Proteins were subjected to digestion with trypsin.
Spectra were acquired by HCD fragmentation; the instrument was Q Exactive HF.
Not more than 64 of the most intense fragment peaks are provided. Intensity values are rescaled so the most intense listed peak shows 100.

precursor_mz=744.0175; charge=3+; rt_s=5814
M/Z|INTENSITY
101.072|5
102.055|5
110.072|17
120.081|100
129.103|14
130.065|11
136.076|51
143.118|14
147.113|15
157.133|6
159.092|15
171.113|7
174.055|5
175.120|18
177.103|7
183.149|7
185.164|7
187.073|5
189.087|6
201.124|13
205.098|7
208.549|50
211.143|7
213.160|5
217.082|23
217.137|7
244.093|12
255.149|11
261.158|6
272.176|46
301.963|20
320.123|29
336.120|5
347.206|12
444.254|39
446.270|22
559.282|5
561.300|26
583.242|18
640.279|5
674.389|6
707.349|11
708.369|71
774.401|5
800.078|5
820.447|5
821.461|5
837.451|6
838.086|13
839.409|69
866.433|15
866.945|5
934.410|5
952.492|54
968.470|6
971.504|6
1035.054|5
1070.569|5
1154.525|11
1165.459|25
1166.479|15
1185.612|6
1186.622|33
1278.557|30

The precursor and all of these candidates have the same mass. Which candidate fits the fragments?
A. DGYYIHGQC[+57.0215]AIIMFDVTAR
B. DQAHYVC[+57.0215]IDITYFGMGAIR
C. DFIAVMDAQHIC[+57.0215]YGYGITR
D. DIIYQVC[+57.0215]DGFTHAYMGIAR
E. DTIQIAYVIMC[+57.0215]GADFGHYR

A: DGYYIHGQC[+57.0215]AIIMFDVTAR.

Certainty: very strong, 99%
Peak identities: immonium F = 120.081, y6 = 708.369, y7 = 839.409, y8 = 952.492, immonium Y = 136.076, b11 = 1278.557, y5 = 561.300, b10 = 1165.459, y4 = 446.270, b10²⁺ = 583.242, y1 = 175.120, immonium H = 110.072, y15²⁺ = 866.433, internal-VT = 201.124, y3 = 347.206, b3 = 336.120, b8 = 934.410, immonium Q = 101.072